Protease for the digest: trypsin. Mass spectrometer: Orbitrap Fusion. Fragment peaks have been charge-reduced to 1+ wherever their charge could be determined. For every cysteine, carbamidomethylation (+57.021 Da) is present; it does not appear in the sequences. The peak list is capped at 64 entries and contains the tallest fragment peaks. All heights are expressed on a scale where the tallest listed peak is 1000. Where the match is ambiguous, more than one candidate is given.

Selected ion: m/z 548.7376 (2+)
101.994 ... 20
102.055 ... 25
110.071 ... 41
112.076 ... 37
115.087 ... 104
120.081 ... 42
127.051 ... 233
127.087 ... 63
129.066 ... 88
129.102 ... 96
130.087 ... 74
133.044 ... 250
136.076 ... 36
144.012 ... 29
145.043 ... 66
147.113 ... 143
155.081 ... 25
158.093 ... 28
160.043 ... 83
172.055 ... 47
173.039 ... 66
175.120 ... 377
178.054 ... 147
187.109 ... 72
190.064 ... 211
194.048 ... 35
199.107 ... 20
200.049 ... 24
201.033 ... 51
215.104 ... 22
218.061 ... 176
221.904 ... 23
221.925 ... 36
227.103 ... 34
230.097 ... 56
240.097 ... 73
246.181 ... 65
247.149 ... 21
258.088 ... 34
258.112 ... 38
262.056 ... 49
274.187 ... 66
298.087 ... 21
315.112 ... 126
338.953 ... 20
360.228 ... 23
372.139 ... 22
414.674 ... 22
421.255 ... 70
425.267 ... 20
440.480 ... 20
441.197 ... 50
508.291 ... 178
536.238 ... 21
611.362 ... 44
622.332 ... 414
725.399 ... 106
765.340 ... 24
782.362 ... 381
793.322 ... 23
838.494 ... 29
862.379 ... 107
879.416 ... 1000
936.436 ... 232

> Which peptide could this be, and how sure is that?
1. CGPCNSFVR: confident

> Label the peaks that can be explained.
  175.120 y1+ +R
  274.187 y2+ +V
  421.255 y3+ +F
  508.291 y4+ +S
  622.332 y5+ +N
  782.362 y6+ +C
  879.416 y7+ +P
  936.436 y8+ +G
  218.061 b2+ +CG
  315.112 b3+ +P
  158.093 y1-NH3+
  765.340 y6-NH3+
  862.379 y7-NH3+
  200.049 b2-H2O+
  133.044 a1+
  190.064 a2+
  127.087 int(GP-CO)
  155.081 int(GP)
  120.081 imm(F)

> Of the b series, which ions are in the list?
b2 and b3.

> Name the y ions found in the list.
y1, y2, y3, y4, y5, y6, y7 and y8.

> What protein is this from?
Keratin, type I cuticular Ha1 (KRT31, Q15323), residues 408 to 416.

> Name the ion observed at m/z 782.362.
m/z 782.362: y6+, the last 6 residues (CNSFVR), charge 1+.